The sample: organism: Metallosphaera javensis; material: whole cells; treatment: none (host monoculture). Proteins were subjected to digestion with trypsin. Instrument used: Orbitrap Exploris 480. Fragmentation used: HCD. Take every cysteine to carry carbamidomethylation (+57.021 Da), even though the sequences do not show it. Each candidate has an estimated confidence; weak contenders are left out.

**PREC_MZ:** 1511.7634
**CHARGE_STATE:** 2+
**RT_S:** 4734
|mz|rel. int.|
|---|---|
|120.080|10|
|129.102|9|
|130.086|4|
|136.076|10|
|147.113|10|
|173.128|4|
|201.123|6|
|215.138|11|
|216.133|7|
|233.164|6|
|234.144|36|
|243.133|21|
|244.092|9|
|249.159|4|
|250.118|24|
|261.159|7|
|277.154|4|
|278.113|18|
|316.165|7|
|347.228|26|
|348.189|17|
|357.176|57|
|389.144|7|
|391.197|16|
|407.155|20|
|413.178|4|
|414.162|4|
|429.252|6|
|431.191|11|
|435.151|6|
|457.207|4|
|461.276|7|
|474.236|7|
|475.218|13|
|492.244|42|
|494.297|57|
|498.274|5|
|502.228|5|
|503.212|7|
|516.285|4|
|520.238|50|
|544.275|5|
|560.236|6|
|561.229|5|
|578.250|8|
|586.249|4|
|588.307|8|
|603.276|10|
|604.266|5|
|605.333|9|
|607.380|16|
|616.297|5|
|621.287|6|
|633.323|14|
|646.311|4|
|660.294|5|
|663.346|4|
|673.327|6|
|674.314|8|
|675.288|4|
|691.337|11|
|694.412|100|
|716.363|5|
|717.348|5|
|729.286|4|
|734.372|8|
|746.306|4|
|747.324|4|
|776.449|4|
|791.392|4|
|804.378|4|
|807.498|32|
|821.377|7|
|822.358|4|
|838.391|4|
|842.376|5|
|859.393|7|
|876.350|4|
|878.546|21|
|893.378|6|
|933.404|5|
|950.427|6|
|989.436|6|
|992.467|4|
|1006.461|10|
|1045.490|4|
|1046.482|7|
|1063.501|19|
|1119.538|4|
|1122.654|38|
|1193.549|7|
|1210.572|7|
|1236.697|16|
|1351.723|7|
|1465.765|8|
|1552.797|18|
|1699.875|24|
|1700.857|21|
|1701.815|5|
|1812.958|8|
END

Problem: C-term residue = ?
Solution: K = lysine.

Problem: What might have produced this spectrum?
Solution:
1) IENYITGSNAFIFSNDNPFAISIFLSK	99%

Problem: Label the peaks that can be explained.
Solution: 120.080 [F immonium], 129.102 [y1-H2O], 130.086 [y1-NH3], 136.076 [Y immonium], 147.113 [y1], 173.128 [internal IS-CO], 201.123 [internal IS], 215.138 [a2], 216.133 [y2-H2O], 233.164 [internal FI-CO], 234.144 [y2], 243.133 [b2], 244.092 [internal EN], 249.159 [internal YI-CO], 250.118 [internal NY-CO], 261.159 [internal FI], 277.154 [internal YI], 278.113 [internal NY], 316.165 [internal PFA], 347.228 [y3], 348.189 [internal IFS], 357.176 [b3], 389.144 [internal ENY-H2O], 391.197 [internal NYI], 407.155 [internal ENY], 429.252 [internal PFAI], 461.276 [internal ISIF], 492.244 [a4], 494.297 [y4], 502.228 [b4-H2O], 503.212 [b4-NH3], 520.238 [b4], 607.380 [y5], 616.297 [b5-NH3], 633.323 [b5], 694.412 [y6], 716.363 [b6-H2O], 717.348 [b6-NH3], 734.372 [b6], 791.392 [b7], 807.498 [y7], 992.467 [b9], 1045.490 [b10-H2O], 1046.482 [b10-NH3], 1063.501 [b10], 1122.654 [y10], 1193.549 [b11-NH3], 1210.572 [b11], 1236.697 [y11], 1351.723 [y12], 1465.765 [y13], 1552.797 [y14], 1699.875 [y15], 1812.958 [y16]

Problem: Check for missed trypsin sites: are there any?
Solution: Missed cleavages: none.

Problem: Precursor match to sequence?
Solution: Error in ppm: 0.0 (calculated m/z 1511.7635).